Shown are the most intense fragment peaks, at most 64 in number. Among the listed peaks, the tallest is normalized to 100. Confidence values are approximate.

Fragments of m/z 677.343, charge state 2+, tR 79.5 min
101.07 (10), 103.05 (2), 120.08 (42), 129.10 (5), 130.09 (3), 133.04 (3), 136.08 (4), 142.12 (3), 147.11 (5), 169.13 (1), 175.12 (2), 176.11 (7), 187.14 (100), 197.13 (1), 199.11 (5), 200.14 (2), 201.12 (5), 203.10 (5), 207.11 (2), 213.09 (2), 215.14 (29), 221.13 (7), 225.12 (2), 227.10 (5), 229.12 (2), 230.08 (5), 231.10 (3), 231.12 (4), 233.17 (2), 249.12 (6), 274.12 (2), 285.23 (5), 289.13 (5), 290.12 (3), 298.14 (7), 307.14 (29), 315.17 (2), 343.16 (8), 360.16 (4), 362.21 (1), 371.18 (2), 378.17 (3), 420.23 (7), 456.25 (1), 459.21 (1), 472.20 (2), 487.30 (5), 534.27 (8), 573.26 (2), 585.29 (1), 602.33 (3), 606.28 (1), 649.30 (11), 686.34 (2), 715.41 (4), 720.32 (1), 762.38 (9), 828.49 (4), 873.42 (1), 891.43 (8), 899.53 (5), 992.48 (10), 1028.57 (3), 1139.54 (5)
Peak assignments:
ion	m/z
y1 +K	147.11
y2 +C(+57.02)	307.14
y3 +I	420.23
y4 +N	534.27
y5 +D	649.30
y6 +L	762.38
y7 +E	891.43
y8 +T	992.48
y9 +F	1139.54
b2 +TL	215.14
b3 +F	362.21
y1-H2O	129.10
y1-NH3	130.09
y2-H2O	289.13
y2-NH3	290.12
y7-H2O	873.42
b2-H2O	197.13
a2	187.14
int. LD-CO	201.12
int. TE-CO	203.10
int. TE-H2O	213.09
int. FT-CO	221.13
int. LD	229.12
int. DN	230.08
int. TE	231.10
int. FT	249.12
int. IC(+57.02)	274.12
int. LDN	343.16
int. FTE-H2O	360.16
int. FTE	378.17
int. LDNI	456.25
int. TELD	459.21
int. ELDN	472.20
imm F	120.08
imm C(cam)	133.04
Interpretation: TLFTELDNIC(+57.02)K (confidence 0.99)
PTMs: carbamidomethylation on C10
Calculated mass: 1352.6646 Da
Matched intensity: 78%
Backbone bonds with an ion: 9 of 10
Protein: 3-hydroxybutyryl-CoA dehydrogenase (HMPREF9195_00258, A0AA87TFI9)

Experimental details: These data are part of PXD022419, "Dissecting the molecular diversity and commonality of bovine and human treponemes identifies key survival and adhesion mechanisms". The sample: organism: Treponema sp. T19; material: cell pellet. The proteins underwent trypsin digestion. The mass spectrometer used for acquisition was Q Exactive.